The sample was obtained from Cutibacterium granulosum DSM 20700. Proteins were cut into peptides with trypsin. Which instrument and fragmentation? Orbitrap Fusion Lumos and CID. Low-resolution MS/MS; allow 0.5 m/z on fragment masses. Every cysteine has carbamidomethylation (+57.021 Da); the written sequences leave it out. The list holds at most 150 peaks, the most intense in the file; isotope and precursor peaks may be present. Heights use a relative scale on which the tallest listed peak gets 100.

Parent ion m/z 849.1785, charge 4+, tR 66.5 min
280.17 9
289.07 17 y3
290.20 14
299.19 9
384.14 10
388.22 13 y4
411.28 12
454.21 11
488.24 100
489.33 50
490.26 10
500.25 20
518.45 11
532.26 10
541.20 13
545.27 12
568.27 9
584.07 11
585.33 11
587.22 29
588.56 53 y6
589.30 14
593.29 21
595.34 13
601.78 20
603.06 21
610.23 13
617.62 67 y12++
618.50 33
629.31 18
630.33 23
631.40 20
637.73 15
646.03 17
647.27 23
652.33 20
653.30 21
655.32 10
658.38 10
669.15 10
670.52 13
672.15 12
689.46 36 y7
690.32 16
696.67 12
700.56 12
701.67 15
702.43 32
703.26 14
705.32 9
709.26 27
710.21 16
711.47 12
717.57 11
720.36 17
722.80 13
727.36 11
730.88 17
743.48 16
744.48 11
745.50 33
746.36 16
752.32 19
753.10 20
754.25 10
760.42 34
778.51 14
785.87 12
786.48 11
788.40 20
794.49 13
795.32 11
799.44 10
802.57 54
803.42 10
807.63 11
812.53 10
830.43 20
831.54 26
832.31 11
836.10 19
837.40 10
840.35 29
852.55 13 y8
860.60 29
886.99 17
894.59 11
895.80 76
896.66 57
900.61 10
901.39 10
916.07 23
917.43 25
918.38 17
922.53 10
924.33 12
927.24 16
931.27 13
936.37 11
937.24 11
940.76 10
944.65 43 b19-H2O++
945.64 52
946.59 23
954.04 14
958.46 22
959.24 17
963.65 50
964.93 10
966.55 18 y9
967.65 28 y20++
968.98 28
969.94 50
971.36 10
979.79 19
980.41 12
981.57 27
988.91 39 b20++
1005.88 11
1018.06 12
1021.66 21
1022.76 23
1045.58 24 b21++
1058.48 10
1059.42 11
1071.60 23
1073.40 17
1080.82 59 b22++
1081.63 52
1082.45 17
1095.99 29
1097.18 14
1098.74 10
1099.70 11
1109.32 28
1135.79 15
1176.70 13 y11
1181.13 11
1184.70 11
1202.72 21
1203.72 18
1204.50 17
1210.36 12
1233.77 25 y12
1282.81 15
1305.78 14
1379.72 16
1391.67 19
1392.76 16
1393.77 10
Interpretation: SVAMTEAQ[Deamidated]LKAEAEGAESTAIAGPINYTVTVGGR
Est. probability: 20%
Other candidates: SVAMTEAQLKAEAEGAESTAIAGPIN[Deamidated]YTVTVGGR, 20%
Positional isomers that this scan does not fully resolve.